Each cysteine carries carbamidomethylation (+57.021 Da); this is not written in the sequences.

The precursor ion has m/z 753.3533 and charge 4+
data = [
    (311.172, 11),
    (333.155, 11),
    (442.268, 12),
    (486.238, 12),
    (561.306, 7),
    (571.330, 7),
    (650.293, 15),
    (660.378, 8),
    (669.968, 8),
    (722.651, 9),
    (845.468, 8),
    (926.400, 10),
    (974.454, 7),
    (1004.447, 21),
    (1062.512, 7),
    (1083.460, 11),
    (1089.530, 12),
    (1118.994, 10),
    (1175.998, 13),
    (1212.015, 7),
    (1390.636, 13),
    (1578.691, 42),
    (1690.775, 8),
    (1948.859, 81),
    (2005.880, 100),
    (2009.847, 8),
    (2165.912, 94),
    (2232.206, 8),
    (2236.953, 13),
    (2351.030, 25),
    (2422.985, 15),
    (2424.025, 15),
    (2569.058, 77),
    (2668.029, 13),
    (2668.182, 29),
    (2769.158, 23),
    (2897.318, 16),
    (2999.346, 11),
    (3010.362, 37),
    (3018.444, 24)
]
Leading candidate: IGATVFANACGPCIGMWDRDGAEKEER 0.90
Modified residues: only the fixed ones; Molecular formula: C126H196N38O42S3; Mass error: +10.3 ppm; Protein match: Aconitate hydratase A (SAMN05444388_11334, A0A1M5U8C6); Observed mass: 3009.384 Da; Order not fixed by the main ion series: G2-T4, F6-A7, C13-I14, G15-M16, W17-D18, R19-E23, K24-R27
Peak assignments:
m/z 333.16: internal-FAN
m/z 442.27: b5
m/z 561.31: y4
m/z 571.33: b6-H2O
m/z 650.29: y16^3
m/z 660.38: b7
m/z 722.65: y18^3
m/z 845.47: b9
m/z 926.40: y15^2
m/z 1062.51: b11
m/z 1083.46: y18^2
m/z 1089.53: y9
m/z 1118.99: y19^2
m/z 1176.00: y20^2
m/z 1390.64: y11
m/z 1578.69: y13
m/z 1948.86: y16
m/z 2005.88: y17
m/z 2165.91: y18
m/z 2236.95: y19
m/z 2351.03: y20
m/z 2569.06: y22
m/z 2668.18: y23
m/z 2897.32: y26
m/z 3010.36: parent

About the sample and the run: Organism: Flavobacterium johnsoniae. Protein digestion was performed with trypsin. Acquisition was done on timsTOF Pro.